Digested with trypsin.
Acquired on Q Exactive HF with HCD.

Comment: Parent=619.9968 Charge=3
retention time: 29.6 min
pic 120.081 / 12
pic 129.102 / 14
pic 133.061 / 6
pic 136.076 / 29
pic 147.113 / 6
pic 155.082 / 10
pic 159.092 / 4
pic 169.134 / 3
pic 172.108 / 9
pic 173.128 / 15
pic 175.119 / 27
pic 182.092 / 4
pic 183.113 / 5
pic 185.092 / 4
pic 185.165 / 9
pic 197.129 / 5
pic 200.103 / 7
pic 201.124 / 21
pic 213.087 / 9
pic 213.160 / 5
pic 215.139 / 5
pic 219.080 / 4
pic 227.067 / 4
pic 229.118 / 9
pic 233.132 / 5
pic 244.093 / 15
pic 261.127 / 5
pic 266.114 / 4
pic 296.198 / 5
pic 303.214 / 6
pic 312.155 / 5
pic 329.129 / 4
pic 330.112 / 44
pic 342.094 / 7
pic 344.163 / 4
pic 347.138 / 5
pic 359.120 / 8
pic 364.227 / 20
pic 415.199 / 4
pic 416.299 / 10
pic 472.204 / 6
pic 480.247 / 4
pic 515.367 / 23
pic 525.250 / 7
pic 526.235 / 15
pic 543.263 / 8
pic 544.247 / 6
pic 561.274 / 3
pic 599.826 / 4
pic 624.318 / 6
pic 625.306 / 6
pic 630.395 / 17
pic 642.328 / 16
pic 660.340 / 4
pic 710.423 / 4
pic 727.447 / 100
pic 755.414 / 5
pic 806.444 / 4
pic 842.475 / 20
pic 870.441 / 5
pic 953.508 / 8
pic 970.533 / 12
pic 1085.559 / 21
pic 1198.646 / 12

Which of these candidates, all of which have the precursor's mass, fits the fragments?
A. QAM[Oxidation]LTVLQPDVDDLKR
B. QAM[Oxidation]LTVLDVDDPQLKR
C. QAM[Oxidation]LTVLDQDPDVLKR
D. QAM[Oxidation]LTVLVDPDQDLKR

QAM[Oxidation]LTVLDQDPDVLKR, listed as C. Compare the matched b and y ions: 10 for A, 11 for B, 16 for C and 10 for D.

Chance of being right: 99%
Ion assignments: 172.11 is a2, 173.13 is TV-CO internal, 175.12 is y1, 182.09 is b2-H2O, 183.11 is TV-H2O internal, 185.09 is DP-CO internal, 185.17 is VL-CO internal, 197.13 is LT-H2O internal, 200.10 is b2, 201.12 is TV internal, 213.09 is DP internal, 213.16 is VL internal, 215.14 is LT internal, 219.08 is AM[Oxidation] internal, 229.12 is LD internal, 233.13 is M[Oxidation]L-CO internal, 244.09 is DQ internal, 261.13 is M[Oxidation]L internal, 303.21 is y2, 312.16 is PDV internal, 329.13 is b3-H2O, 330.11 is b3-NH3, 347.14 is b3, 359.12 is DQD internal, 364.23 is y6²⁺, 416.30 is y3, 472.20 is LDQD internal, 515.37 is y4, 543.26 is b5-H2O, 544.25 is b5-NH3, 561.27 is b5, 599.83 is y10²⁺, 630.40 is y5, 642.33 is b6-H2O, 660.34 is b6, 710.42 is y6-NH3, 727.45 is y6, 755.41 is b7-H2O, 842.48 is y7, 870.44 is b8-H2O, 953.51 is y8-NH3, 970.53 is y8, 1085.56 is y9, 1198.65 is y10